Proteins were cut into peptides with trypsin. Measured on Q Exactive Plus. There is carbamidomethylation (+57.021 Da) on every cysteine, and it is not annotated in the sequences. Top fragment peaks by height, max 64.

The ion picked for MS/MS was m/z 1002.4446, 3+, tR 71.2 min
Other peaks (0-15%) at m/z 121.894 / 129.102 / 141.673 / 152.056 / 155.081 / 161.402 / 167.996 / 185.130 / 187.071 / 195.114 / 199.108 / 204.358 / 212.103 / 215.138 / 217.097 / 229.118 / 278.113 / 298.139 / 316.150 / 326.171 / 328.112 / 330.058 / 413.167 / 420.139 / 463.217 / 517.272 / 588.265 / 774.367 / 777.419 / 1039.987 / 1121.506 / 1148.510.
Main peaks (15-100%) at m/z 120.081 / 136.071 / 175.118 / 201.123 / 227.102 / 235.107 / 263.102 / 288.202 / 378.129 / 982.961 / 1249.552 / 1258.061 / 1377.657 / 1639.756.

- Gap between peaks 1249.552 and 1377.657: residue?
  A difference of 128.105 is observed; it matches lysine (K), residue mass 128.095.

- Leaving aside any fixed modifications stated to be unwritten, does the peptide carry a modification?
  Yes. To be listed: phosphorylation on Y17.

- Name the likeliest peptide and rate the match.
  FDDLSGEYNPEVFDKTY[Phospho]QFLNDIR 99%

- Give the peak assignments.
  120.081 imm(F), 175.118 y1, 187.071 int GE, 199.108 int PE-CO, 201.123 int LS, 212.103 int NP, 227.102 int PE, 229.118 int DL, 235.107 a2, 263.102 b2, 278.113 int YN, 288.202 y2, 298.139 int DLS-H2O, 316.150 int DLS, 326.171 int PEV, 378.129 b3, 517.272 y4, 588.265 int PEVFD, 777.419 y6, 982.961 y15^2, 1039.987 y16^2, 1121.506 y17^2, 1148.510 y8, 1249.552 y9, 1258.061 y20^2, 1377.657 y10, 1639.756 y12

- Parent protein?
  Ribosomal RNA processing protein 36 homolog (RRP36, Q96EU6), residues 122 to 145.